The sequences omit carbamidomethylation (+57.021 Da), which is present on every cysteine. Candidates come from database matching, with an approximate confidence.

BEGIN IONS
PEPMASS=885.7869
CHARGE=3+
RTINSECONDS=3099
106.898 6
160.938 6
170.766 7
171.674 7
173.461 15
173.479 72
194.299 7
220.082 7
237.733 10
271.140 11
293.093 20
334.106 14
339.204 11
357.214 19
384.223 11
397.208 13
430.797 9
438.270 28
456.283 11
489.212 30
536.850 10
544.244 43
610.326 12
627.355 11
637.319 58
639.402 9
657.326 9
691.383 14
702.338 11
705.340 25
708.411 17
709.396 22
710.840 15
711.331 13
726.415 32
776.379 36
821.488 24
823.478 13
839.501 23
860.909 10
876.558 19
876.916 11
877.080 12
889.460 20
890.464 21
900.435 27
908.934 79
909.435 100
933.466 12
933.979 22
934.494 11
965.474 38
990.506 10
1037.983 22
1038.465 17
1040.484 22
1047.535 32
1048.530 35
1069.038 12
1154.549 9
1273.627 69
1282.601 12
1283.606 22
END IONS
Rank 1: AALTVGNVLPIGEM(+15.99)PEGTIASNVEEK, probability 0.90
Molecular formula: C114H191N29O41S
Monoisotopic mass: 2654.3473 Da
Mass error: -3.2 ppm
Bonds covered: 12 of 25
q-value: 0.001
Fragment ions: 909.435 y(17)++ isotope; 908.934 y(17)++; 1273.627 y(12); 637.319 y(12)++; 544.244 internal PIGEM(+15.99); 965.474 y(18)++; 776.379 y(7); 1048.530 y(10) isotope; 1047.535 y(10); 726.415 b(8); 438.270 b(5)-H2O; 900.435 y(17)-NH3++; 705.340 y(6); 821.488 b(9)-H2O; 839.501 b(9); 709.396 b(8)-NH3; 890.464 y(8) isotope; 889.460 y(8); 357.214 b(4); 708.411 b(8)-H2O; 710.840 y(13)++; 334.106 internal GEM(+15.99); 397.208 internal PIGE; 610.326 b(7)-NH3; 627.355 b(7); 456.283 b(5); 339.204 b(4)-H2O; 384.223 internal GNVL; 271.140 internal VGN; 990.506 y(9)

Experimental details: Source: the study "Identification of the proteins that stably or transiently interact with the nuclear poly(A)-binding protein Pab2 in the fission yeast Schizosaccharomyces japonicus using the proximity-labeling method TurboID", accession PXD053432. Species of origin: Schizosaccharomyces japonicus. The study asks which proteins stably or transiently associate with the nuclear poly(A)-binding protein Pab2 in fission yeast Schizosaccharomyces japonicus, as part of work on Pab2's role in centromeric heterochromatin. Biotinylated proteins from a strain expressing Pab2-TurboID were compared with those from the untagged parental strain. Sample conditions: material: vegetative cells; genotype: Pab2-TurboID fusion; treatment: bait: Pab2-TurboID proximity labeling; extract: streptavidin enrichment of biotinylated proteins. Cleaved with trypsin. Spectra were acquired by HCD fragmentation; the instrument was Orbitrap Fusion.